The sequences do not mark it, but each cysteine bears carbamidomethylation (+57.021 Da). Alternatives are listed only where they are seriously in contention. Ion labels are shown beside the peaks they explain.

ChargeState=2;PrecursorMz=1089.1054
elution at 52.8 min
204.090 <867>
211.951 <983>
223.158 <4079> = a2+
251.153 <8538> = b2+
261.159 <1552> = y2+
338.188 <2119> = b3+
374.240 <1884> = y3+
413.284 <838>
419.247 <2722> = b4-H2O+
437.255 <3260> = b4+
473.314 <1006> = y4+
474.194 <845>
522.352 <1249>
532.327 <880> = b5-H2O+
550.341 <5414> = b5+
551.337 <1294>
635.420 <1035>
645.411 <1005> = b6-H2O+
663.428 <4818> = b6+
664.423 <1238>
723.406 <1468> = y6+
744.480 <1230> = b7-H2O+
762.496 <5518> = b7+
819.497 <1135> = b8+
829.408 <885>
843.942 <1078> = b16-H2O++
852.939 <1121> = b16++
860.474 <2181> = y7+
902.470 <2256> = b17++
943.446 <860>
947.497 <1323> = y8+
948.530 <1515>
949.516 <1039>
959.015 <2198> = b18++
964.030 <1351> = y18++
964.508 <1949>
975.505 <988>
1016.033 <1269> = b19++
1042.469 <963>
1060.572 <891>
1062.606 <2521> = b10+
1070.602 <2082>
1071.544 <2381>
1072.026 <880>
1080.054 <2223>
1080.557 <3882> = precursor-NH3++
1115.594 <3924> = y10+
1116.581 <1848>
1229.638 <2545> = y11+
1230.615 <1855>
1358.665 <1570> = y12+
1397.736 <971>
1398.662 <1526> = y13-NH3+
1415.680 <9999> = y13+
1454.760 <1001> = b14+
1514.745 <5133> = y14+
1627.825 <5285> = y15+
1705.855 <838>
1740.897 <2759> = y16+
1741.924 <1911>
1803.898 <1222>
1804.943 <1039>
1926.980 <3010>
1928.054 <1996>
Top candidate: HLSVILVGENPASHSYVLNK (99%)
PTMs: none | Formula: C98H157N27O29 | Calculated mass: 2176.1641 Da | Precursor error: +14.8 ppm | Bond coverage: 16 of 19 | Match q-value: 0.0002 | Protein match: Bifunctional methylenetetrahydrofolate dehydrogenase/cyclohydrolase, mitochondrial (MTHFD2, P13995) | Protein positions: 69-88 | Protein's organism: Homo sapiens | Stretches of unproven order: H1-L2, P11-A12, S15-Y16

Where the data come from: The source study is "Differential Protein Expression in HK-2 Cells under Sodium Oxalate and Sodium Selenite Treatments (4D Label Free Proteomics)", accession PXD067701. Biological source: Homo sapiens. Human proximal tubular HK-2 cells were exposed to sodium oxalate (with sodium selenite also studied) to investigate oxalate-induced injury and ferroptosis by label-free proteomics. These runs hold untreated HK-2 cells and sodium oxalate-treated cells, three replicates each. Experimental condition: strain: HK-2; material: cells. The digest was prepared with trypsin. Spectra were recorded on Q Exactive using HCD fragmentation.